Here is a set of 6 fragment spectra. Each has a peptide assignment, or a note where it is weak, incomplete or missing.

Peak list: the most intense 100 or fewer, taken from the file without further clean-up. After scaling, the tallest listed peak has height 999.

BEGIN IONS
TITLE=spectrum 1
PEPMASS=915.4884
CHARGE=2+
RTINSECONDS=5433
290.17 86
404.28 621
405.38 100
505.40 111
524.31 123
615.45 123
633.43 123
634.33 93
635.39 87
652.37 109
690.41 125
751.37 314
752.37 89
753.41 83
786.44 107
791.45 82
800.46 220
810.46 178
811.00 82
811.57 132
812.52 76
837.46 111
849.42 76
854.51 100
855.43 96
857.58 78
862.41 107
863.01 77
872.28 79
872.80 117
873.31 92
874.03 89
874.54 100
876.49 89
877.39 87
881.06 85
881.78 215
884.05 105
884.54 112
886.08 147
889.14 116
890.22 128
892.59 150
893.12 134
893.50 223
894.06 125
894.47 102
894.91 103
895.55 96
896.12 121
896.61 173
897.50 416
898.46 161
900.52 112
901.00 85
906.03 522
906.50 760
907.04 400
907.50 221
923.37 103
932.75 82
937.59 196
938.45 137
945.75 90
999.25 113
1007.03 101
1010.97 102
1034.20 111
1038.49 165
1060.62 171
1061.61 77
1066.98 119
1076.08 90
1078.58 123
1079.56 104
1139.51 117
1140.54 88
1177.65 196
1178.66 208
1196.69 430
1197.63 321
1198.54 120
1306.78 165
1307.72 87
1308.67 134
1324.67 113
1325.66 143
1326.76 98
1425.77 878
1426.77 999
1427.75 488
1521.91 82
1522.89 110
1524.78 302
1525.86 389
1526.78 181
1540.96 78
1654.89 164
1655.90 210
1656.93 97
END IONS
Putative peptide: [iTRAQ8plex]-VTQGTTSVVQSFN[Deamidated]R with an M+1 precursor - moderate or [iTRAQ8plex]-VTQGTTSVVQ[Deamidated]SFNR with an M+1 precursor - very low
Annotated peaks for the first candidate:
y(2): 290.17
b(1): 404.28
b(1)+i: 405.38
b(2): 505.40
y(4): 524.31
b(3)-H2O: 615.45
b(3): 633.43
y(5): 652.37
b(4): 690.41
y(6): 751.37
y(6)+i: 752.37
b(5): 791.45
b(6)-H2O: 874.54
b(6): 892.59
prec-H2O²⁺: 906.03
y(8): 937.59
y(8)+i: 938.45
y(9): 1038.49
b(8)-H2O: 1060.62
b(8): 1078.58
b(8)+i: 1079.56
y(10): 1139.51
y(10)+i: 1140.54
b(9): 1177.65
y(11): 1196.69
y(11)+i: 1197.63
y(12): 1324.67
y(13): 1425.77
b(12)-H2O: 1521.91
b(12)-NH3: 1522.89
b(13): 1654.89
b(13)+i: 1655.90

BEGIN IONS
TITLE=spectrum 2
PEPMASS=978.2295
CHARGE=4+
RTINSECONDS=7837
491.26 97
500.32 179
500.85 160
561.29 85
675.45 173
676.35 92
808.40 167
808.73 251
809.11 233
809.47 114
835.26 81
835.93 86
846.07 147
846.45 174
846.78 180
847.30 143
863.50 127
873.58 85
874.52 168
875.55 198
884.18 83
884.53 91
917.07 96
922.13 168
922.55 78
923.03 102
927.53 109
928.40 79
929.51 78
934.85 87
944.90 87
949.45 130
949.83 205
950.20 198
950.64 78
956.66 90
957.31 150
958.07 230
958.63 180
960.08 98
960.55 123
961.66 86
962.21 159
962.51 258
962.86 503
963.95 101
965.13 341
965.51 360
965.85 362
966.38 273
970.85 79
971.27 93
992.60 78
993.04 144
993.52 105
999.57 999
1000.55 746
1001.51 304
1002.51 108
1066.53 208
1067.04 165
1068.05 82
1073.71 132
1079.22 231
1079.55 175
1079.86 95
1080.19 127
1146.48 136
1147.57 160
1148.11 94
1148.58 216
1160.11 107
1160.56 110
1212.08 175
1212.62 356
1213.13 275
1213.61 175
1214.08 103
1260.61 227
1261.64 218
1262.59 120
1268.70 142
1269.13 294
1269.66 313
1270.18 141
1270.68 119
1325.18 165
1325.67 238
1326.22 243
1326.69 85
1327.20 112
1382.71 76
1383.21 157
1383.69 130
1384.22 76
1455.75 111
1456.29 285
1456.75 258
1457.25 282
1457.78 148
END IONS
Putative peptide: [iTRAQ8plex]-ADNNFN[Deamidated]K[iTRAQ8plex]EQQN[Deamidated]AFYEILNM[Oxidation]PNLNEEQR - very low or [iTRAQ8plex]-ADNN[Deamidated]FNK[iTRAQ8plex]EQQN[Deamidated]AFYEILNM[Oxidation]PNLNEEQR - very low or [iTRAQ8plex]-ADN[Deamidated]NFNK[iTRAQ8plex]EQQN[Deamidated]AFYEILNM[Oxidation]PNLNEEQR - very low or [iTRAQ8plex]-ADNNFNK[iTRAQ8plex]EQ[Deamidated]QN[Deamidated]AFYEILNM[Oxidation]PNLNEEQR - very low
Annotated peaks for the first candidate:
b(2): 491.26
y(4): 561.29
y(5): 675.45
y(5)+i: 676.35
y(13)²⁺: 808.73
b(12)²⁺: 993.04
y(8): 999.57
y(8)+i: 1000.55
b(13)²⁺: 1066.53
y(9): 1146.48
b(14)²⁺: 1148.11
b(15)²⁺: 1212.62
y(10): 1260.61
y(10)+i: 1261.64
b(16)²⁺: 1269.13
b(17)²⁺: 1325.67
b(18)²⁺: 1382.71
b(19)²⁺ or y(21)-H2O²⁺: 1456.29

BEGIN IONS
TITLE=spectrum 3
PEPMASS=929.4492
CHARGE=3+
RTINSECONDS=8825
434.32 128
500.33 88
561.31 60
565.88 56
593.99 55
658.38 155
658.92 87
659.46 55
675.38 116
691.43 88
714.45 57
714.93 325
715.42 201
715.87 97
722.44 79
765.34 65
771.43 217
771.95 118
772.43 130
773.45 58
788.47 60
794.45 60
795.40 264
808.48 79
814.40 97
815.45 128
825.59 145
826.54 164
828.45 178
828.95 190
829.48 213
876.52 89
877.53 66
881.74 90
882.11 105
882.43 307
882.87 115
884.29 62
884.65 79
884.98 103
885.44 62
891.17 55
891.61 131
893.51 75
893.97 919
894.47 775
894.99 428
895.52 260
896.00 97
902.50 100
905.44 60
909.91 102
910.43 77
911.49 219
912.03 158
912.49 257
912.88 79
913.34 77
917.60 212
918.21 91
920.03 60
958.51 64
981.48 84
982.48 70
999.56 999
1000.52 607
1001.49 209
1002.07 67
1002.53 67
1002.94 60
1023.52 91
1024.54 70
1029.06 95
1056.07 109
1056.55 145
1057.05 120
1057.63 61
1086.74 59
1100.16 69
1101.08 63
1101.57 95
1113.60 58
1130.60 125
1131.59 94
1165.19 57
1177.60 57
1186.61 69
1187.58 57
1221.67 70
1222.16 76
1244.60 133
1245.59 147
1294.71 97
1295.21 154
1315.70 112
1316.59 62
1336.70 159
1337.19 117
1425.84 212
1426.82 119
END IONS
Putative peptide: [iTRAQ8plex]-EQQN[Deamidated]AFYEILNMPNLNEEQR with an M+1 precursor - very low or [iTRAQ8plex]-EQ[Deamidated]QNAFYEILNMPNLNEEQR with an M+1 precursor - very low or [iTRAQ8plex]-EQQ[Deamidated]NAFYEILN[Deamidated]MPNLNEEQR - very low or [iTRAQ8plex]-EQ[Deamidated]QNAFYEILN[Deamidated]MPNLNEEQR - very low
Annotated peaks for the first candidate:
b(1): 434.32
y(8)²⁺: 500.33
y(4): 561.31
y(9)²⁺: 565.88
y(5)-NH3 or b(8)²⁺: 658.38
y(5): 675.38
b(9)²⁺: 714.93
b(10)²⁺ or y(6)-NH3: 771.43
b(11)²⁺: 828.45
b(5): 876.52
y(14)²⁺: 882.11
b(12)-H2O²⁺: 884.98
b(12)²⁺: 893.97
y(7): 902.50
y(8)-H2O: 981.48
y(8) or b(14)²⁺: 999.56
b(6): 1023.52
b(6)+i: 1024.54
b(15)²⁺: 1056.07
y(9): 1130.60
y(9)+i: 1131.59
b(17)²⁺: 1177.60
b(7): 1186.61
b(7)+i: 1187.58
y(10): 1244.60
b(8): 1315.70
b(8)+i: 1316.59

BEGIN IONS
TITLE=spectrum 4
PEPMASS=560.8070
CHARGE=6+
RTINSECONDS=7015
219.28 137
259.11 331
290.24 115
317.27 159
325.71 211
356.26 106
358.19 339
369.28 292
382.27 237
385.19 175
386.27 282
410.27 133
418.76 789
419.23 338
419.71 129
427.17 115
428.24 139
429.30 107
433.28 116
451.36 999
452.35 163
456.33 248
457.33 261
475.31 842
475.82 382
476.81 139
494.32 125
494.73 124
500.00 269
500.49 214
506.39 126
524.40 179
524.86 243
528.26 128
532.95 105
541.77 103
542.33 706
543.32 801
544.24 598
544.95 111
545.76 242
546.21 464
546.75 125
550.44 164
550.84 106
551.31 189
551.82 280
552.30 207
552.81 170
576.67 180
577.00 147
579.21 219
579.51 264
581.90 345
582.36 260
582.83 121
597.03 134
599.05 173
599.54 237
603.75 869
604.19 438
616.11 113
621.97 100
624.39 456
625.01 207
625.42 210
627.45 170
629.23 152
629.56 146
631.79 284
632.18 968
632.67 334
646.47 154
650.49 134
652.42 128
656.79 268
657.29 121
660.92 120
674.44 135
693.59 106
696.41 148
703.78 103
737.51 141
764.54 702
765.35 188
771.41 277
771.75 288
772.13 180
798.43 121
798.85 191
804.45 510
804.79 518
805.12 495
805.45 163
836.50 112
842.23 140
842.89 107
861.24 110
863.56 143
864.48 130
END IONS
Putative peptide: [iTRAQ8plex]-N[Deamidated]GFIQSLK[iTRAQ8plex]DDPSQSANVLGEAQK[iTRAQ8plex] - high
Modifications: an iTRAQ 8-plex tag on the N-terminus, deamidation on N1, an iTRAQ 8-plex tag on K8 and an iTRAQ 8-plex tag on K23
Taxon: Staphylococcus aureus
Annotated peaks:
y(5)²⁺: 418.76
y(1): 451.36
y(1)+i: 452.35
y(6)²⁺: 475.31
y(2): 579.51
y(8)²⁺: 581.90
b(3): 624.39
y(3): 650.49
b(4): 737.51
y(5): 836.50

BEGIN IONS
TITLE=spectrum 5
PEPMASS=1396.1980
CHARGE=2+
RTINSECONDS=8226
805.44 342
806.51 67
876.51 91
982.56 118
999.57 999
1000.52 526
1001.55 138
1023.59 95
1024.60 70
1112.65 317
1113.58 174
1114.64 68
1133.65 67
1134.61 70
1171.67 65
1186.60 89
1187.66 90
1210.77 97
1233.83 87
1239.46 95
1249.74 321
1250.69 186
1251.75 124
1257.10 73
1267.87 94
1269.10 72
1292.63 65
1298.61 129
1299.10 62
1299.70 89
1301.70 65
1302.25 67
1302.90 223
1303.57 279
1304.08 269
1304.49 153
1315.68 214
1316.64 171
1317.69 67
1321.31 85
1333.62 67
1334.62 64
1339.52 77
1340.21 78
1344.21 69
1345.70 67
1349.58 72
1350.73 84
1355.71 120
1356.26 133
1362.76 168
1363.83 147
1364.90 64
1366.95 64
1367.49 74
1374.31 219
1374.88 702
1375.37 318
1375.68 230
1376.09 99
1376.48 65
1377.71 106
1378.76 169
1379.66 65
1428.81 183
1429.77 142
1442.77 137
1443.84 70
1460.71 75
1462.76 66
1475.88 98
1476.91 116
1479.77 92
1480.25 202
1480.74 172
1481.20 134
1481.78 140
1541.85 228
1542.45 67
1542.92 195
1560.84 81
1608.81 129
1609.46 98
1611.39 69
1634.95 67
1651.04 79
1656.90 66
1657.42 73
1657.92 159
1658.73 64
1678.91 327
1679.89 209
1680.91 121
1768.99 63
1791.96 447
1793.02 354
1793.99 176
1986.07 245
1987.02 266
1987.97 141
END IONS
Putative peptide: [iTRAQ8plex]-EQQN[Deamidated]AFYEILHLPNLNEEQ[Deamidated]R - very low or [iTRAQ8plex]-EQQN[Deamidated]AFYEILHLPNLN[Deamidated]EEQR - very low or [iTRAQ8plex]-EQ[Deamidated]QNAFYEILHLPNLNEEQR with an M+1 precursor - very low or [iTRAQ8plex]-EQQN[Deamidated]AFYEILHLPN[Deamidated]LNEEQR - very low
Annotated peaks for the first candidate:
b(4): 805.44
b(4)+i: 806.51
b(5): 876.51
y(8)-H2O: 982.56
b(6): 1023.59
b(6)+i: 1024.60
y(9): 1113.58
y(9)+i: 1114.64
b(7): 1186.60
y(10): 1250.69
y(10)+i: 1251.75
b(8)-NH3: 1298.61
b(8): 1315.68
b(8)+i: 1316.64
y(11)-H2O: 1345.70
b(9): 1428.81
b(9)+i: 1429.77
y(12): 1476.91
b(10): 1541.85
b(11): 1678.91
b(11)+i: 1679.89
y(14): 1768.99
b(12): 1791.96
b(12)+i: 1793.02
b(14)-NH3: 1986.07
y(16): 1987.02
y(16)+i: 1987.97

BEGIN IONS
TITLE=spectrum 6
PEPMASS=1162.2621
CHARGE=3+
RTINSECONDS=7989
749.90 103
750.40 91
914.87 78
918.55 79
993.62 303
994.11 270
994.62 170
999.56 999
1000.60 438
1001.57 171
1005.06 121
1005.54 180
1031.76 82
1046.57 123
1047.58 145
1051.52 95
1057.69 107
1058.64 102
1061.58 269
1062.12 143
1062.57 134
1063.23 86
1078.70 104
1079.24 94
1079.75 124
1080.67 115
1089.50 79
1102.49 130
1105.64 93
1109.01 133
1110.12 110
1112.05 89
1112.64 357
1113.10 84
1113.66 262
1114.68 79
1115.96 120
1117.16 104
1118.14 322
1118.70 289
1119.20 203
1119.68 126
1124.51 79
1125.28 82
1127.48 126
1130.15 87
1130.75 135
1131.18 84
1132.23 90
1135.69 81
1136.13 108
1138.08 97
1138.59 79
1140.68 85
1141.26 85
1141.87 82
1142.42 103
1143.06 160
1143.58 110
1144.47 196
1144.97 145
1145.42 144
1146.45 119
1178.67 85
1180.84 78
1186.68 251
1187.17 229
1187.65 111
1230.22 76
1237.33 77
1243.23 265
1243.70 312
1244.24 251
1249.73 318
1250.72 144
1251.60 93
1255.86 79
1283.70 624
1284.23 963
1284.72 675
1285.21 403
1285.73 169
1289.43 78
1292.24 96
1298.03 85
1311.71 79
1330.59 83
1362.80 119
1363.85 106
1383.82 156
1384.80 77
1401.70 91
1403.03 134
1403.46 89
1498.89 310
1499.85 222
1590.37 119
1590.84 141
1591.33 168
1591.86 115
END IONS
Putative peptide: [iTRAQ8plex]-FNK[iTRAQ8plex]EQQ[Deamidated]N[Deamidated]AFYEILHLPNLNEEQR - very low or [iTRAQ8plex]-FNK[iTRAQ8plex]EQQN[Deamidated]AFYEILHLPNLNEEQR with an M+1 precursor - very low or [iTRAQ8plex]-FNK[iTRAQ8plex]EQQN[Deamidated]AFYEILHLPNLNEEQ[Deamidated]R - very low or [iTRAQ8plex]-FNK[iTRAQ8plex]EQ[Deamidated]QN[Deamidated]AFYEILHLPNLNEEQR - very low
Annotated peaks for the first candidate:
y(16)²⁺: 993.62
y(8): 999.56
y(8)+i: 1000.60
b(11)²⁺: 1005.54
b(12)²⁺: 1062.12
y(9): 1112.64
b(13)²⁺: 1118.70
b(14)²⁺: 1187.17
b(15)²⁺: 1243.70
y(10): 1249.73
y(10)+i: 1250.72
b(5): 1255.86
b(16)²⁺: 1292.24
y(11): 1362.80
y(11)+i: 1363.85

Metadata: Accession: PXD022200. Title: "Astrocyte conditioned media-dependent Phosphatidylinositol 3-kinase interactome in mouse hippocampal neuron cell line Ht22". Material from Mus musculus was analysed. Enzyme used for proteolysis: trypsin. Acquisition: CID on Orbitrap Fusion. MS2 resolution: low (0.5 m/z tolerance).